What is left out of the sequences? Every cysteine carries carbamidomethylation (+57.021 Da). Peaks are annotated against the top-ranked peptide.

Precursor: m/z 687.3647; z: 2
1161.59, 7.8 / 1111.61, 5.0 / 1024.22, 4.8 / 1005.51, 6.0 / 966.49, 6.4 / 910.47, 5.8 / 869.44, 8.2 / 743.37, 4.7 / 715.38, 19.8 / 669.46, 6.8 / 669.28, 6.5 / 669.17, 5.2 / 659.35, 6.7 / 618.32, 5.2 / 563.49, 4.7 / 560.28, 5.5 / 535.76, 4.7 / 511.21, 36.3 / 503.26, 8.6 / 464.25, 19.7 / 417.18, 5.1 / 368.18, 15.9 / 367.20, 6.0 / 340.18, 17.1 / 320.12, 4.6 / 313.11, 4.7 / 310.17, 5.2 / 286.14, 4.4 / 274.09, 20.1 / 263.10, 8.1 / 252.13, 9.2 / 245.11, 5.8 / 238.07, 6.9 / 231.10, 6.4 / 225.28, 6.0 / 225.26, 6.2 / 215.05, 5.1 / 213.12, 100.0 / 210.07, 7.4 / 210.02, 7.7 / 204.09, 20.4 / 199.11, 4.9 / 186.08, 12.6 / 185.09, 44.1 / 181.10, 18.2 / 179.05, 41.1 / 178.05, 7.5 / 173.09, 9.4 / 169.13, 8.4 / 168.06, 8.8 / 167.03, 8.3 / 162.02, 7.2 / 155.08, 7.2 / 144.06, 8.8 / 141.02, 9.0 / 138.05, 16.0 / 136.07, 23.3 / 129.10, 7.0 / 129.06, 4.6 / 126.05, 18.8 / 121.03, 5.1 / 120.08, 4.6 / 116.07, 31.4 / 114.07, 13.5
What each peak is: 116.07 = y1, 129.10 = a2, 213.12 = y2, 252.13 = y3-H2O, 367.20 = y4, 464.25 = y5, 503.26 = int(PPGPPG), 618.32 = y7, 659.35 = b8, 715.38 = y8, 869.44 = y10, 910.47 = b11, 966.49 = y11, 1161.59 = b14
Leading candidate: VGPPGPPGPPGPPGPP
Reliability: fairly confident
Modifications: none
Chemical formula: C65H96N16O17
Precursor mass error: +0.7 ppm
Matched intensity: 31%
Bonds covered: 8 of 15

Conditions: Taxon: Homo sapiens. Recorded for this sample: material: urine; clinical group: healthy; extract: endogenous peptide fraction (ultrafiltrate); fraction: fraction 3-5; method: LC-MS/MS, Q Exactive. Fragmentation mode: HCD.